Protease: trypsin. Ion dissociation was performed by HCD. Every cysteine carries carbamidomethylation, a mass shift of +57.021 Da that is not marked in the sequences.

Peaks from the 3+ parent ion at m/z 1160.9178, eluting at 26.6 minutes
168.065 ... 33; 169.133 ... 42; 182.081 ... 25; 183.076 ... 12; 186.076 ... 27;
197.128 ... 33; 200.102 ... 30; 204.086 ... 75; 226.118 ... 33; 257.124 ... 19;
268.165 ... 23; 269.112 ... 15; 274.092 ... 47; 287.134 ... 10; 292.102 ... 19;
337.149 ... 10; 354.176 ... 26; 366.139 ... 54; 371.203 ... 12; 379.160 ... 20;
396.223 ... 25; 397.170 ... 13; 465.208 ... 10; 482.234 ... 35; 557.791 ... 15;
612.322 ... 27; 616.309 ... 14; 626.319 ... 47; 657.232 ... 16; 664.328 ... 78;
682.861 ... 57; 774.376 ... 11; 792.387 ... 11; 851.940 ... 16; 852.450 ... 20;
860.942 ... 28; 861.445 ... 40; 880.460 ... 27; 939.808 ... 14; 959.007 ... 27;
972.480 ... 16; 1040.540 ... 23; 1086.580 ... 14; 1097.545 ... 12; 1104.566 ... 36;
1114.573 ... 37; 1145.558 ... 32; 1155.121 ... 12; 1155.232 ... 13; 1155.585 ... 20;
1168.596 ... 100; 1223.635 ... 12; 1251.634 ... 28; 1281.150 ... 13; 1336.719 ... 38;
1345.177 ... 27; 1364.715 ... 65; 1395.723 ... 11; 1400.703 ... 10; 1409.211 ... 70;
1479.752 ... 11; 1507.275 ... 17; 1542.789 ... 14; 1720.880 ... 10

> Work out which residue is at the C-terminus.
That is tyrosine (Y).

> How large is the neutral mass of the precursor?
3479.732 Da, calculated as (m/z − 1.00728) × 3.

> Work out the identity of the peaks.
| m/z | ion |
|---|---|
| 1168.596 | b20²⁺ |
| 664.328 | y6 |
| 1409.211 | b24²⁺ |
| 1364.715 | b11 |
| 682.861 | b11²⁺ |
| 626.319 | b10²⁺ |
| 169.133 | int(PV-CO) |
| 861.445 | b15²⁺ M+1 |
| 1336.719 | a11 |
| 1114.573 | b9 |
| 1104.566 | b19²⁺ |
| 482.234 | int(QQQP) |
| 226.118 | int(QP) |
| 197.128 | int(PV) |
| 1145.558 | y10 |
| 200.102 | int(AQ) |
| 1251.634 | b10 |
| 860.942 | b15²⁺ |
| 959.007 | b17²⁺ |
| 1345.177 | b23²⁺ |
| 880.460 | b7 |
| 354.176 | int(QQP) |
| 182.081 | y1 |
| 396.223 | int(QPVA) |
| 1040.540 | b18²⁺ |
| 268.165 | int(APV) |
| 852.450 | b15-H2O²⁺ M+1 |
| 379.160 | y3-H2O |
| 257.124 | int(QQ) |
| 1507.275 | b26²⁺ |
| 851.940 | b15-H2O²⁺ |
| 557.791 | b9²⁺ |
| 269.112 | y2 |
| 1086.580 | a9 |
| 616.309 | int(PVYQQ) |
| 1542.789 | b27²⁺ |
| 1155.232 | parent-NH3³⁺ |
| 1281.150 | b22²⁺ |
| 397.170 | y3 |
| 1097.545 | b9-NH3 |
| 1223.635 | a10 |
| 774.376 | y7-H2O |
| 792.387 | y7 |
| 287.134 | int(AQS) |
| 1400.703 | b24-NH3²⁺ |
| 1720.880 | b15 |

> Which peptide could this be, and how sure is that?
{"RPLEQQQPHHIPTSAPVYQQPQQQPVAQSY": "confident, 99%"}

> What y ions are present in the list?
y1, y2, y3, y6, y7 and y10.

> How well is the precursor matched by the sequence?
The calculated m/z is 1160.9184, so the error is -0.5 ppm.

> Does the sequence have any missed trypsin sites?
Zero missed sites.